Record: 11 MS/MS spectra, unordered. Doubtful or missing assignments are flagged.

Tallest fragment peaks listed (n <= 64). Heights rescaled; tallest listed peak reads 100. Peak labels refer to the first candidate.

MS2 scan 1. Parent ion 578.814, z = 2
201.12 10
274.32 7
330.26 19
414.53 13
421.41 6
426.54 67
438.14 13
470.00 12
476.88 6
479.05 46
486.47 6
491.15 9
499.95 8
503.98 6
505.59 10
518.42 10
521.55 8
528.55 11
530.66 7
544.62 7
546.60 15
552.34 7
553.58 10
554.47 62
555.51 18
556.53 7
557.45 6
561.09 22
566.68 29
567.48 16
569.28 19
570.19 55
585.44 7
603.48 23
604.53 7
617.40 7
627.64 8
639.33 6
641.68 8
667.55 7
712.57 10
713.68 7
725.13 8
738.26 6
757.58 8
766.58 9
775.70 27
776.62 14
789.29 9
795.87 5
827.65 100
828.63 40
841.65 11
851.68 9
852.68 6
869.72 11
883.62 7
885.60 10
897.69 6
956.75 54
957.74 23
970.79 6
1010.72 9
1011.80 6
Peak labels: [(274.32, "y2"), (518.42, "y4"), (617.40, "y5"), (827.65, "y7"), (414.53, "y7^2"), (956.75, "y8"), (479.05, "y8^2"), (528.55, "y9^2"), (201.12, "b2"), (330.26, "b3"), (639.33, "b6"), (883.62, "b8"), (712.57, "y6-18"), (570.19, "precursor-18^2"), (828.63, "y7 13C"), (957.74, "y8 13C")]
Best match: TVEPIVEDVR
Assignment confidence: 0.65

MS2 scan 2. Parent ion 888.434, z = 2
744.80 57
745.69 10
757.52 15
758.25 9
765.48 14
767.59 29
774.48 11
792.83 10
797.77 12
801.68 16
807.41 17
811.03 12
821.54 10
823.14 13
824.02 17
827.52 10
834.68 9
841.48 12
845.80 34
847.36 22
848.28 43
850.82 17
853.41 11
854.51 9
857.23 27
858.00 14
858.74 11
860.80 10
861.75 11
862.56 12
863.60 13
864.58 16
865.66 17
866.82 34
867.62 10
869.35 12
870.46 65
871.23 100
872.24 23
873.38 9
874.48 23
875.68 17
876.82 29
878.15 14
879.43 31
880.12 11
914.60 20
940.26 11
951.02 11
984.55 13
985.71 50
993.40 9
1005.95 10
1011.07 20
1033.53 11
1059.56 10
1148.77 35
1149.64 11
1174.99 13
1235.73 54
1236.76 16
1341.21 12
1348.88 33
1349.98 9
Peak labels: none
Best match: not identified

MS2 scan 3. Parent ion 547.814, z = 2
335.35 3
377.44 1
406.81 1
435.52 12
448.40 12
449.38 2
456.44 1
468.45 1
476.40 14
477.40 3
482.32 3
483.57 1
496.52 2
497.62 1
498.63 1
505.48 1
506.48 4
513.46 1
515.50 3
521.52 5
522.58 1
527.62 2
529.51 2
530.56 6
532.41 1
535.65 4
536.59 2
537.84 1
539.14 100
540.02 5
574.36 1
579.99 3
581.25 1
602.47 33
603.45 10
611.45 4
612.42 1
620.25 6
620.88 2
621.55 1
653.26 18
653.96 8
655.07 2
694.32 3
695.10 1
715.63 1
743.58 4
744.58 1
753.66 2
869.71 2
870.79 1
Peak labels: [(335.35, "y3"), (448.40, "y4"), (602.47, "y6"), (869.71, "y9"), (435.52, "y9^2"), (476.40, "b5-17"), (743.58, "b8-17"), (539.14, "precursor-18^2"), (449.38, "y4 13C"), (477.40, "b5-17 13C"), (603.45, "y6 13C"), (744.58, "b8-17 13C"), (870.79, "y9 13C")]
Best match: QPGPLPGISTK
Assignment confidence: 0.90
Elemental formula: C49H83N13O15
Calculated monoisotopic mass: 1093.6132 Da

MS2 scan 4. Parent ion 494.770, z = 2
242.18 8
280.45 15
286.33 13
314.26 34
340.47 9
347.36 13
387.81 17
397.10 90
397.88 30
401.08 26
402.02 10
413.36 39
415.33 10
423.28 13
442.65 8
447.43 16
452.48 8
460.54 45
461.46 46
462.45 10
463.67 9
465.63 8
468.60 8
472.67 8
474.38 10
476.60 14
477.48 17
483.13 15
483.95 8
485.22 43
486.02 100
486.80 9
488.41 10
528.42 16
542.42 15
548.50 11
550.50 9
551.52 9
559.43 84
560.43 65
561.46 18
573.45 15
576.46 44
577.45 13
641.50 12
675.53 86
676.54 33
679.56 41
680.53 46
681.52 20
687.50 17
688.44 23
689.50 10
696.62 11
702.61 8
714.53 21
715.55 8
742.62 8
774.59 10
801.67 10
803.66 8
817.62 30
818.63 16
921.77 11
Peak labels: [(560.43, "y5"), (714.53, "b7"), (542.42, "y5-18"), (486.02, "precursor-18^2"), (561.46, "y5 13C"), (715.55, "b7 13C")]
Best match: GEIEDGIKK
Assignment confidence: 0.45

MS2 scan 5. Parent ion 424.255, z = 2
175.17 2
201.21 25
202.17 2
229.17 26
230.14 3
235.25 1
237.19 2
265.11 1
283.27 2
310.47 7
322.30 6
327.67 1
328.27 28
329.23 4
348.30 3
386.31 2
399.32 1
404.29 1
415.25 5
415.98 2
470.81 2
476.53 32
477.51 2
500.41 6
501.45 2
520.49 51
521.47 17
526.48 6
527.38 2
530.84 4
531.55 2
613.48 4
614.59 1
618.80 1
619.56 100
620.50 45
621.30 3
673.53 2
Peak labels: [(175.17, "y1"), (322.30, "y2"), (520.49, "y4"), (619.56, "y5"), (229.17, "b2"), (328.27, "b3"), (526.48, "b5"), (673.53, "b6"), (201.21, "a2"), (521.47, "y4 13C"), (527.38, "b5 13C"), (620.50, "y5 13C")]
Best match: DIVVVFR
Assignment confidence: 0.55

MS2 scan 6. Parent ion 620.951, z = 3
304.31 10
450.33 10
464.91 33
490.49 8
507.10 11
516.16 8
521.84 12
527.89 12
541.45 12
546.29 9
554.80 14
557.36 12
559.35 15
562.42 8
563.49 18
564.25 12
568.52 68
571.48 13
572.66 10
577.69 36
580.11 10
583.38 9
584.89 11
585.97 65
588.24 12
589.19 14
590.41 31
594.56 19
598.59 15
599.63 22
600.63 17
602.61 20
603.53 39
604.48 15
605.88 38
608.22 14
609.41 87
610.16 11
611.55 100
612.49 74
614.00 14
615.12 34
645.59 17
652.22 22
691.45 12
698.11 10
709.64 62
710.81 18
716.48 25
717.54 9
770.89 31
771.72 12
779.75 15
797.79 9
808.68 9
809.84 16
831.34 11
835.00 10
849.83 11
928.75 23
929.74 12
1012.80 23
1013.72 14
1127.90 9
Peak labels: none
Best match: no reliable match

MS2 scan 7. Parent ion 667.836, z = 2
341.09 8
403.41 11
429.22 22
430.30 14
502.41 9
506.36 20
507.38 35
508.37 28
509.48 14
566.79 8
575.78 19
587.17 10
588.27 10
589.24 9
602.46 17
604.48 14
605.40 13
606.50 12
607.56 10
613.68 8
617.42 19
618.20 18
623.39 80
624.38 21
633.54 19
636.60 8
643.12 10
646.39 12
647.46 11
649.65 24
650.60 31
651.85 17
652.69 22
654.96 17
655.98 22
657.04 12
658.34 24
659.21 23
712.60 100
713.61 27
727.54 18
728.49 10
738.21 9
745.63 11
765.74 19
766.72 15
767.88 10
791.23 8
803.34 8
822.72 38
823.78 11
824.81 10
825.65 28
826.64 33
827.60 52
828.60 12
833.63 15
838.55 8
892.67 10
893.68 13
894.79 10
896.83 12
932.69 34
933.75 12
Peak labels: none
Best match: no confident match

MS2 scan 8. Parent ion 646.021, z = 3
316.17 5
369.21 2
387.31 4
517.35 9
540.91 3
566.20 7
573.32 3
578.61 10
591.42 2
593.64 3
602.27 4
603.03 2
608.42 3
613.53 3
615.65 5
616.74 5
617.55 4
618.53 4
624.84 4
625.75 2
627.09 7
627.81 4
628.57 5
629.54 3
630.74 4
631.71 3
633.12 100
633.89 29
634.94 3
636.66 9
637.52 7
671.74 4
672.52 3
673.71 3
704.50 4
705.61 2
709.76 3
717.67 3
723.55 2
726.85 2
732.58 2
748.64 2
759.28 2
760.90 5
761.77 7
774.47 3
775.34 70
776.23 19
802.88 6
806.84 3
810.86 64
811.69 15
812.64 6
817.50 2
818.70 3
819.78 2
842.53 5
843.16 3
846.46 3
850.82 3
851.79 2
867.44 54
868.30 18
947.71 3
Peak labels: none
Best match: no reliable match

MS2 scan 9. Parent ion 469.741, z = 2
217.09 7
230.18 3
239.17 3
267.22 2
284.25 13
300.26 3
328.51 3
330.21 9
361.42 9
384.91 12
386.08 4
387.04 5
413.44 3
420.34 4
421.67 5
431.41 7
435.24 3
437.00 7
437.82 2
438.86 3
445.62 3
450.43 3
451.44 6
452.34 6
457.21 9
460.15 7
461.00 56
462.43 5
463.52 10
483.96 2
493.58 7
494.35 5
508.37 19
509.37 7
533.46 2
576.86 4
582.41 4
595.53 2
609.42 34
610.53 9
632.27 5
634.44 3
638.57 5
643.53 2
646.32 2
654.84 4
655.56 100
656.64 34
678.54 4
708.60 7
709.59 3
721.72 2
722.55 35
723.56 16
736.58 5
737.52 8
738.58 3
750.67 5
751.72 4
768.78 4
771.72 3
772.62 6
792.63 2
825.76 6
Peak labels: [(361.42, "y2"), (508.37, "y3"), (609.42, "y4"), (722.55, "y5"), (217.09, "b2"), (330.21, "b3"), (431.41, "b4"), (461.00, "precursor-18^2"), (509.37, "y3 13C"), (610.53, "y4 13C"), (723.56, "y5 13C")]
Best match: TDLTFWR
Assignment confidence: 0.45

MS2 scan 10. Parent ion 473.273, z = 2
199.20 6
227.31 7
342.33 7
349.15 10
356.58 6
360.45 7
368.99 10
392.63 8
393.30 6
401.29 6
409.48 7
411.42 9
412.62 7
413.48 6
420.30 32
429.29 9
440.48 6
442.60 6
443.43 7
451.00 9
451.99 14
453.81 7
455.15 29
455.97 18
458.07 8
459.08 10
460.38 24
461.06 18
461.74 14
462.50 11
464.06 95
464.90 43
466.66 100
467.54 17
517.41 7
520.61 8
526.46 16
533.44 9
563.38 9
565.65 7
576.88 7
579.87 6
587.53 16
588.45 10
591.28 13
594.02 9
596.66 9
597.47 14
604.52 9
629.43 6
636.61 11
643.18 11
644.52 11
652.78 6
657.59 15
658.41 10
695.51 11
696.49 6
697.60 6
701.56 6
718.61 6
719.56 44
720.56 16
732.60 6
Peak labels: [(349.15, "y3"), (420.30, "y4"), (533.44, "y5"), (604.52, "y6"), (719.56, "y7"), (227.31, "b2"), (342.33, "b3"), (526.46, "b5"), (597.47, "b6"), (199.20, "a2"), (464.06, "precursor-18^2"), (720.56, "y7 13C")]
Best match: LLDALASSR
Assignment confidence: 0.45

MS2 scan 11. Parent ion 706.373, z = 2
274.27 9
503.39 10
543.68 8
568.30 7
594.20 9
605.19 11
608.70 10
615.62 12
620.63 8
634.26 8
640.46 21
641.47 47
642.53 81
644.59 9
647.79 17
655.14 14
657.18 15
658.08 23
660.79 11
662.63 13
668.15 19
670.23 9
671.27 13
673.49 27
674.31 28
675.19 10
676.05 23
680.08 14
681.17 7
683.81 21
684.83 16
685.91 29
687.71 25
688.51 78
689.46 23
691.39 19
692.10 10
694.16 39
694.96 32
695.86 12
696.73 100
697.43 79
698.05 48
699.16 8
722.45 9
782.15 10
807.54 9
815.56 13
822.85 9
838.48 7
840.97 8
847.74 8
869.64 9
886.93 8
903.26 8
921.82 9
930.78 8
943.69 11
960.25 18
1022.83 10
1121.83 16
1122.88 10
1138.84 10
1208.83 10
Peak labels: [(605.19, "y6"), (807.54, "b7"), (903.26, "b8-18"), (697.43, "precursor-18^2")]
Best match: RVVSSMFNTVSGK
Assignment confidence: 0.25

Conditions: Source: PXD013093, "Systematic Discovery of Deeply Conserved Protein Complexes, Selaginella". The material is from Selaginella moellendorffii. Digestion of the proteins employed trypsin. Run on Orbitrap Fusion Lumos. Fragments were measured at unit resolution, so match them within 0.5 m/z.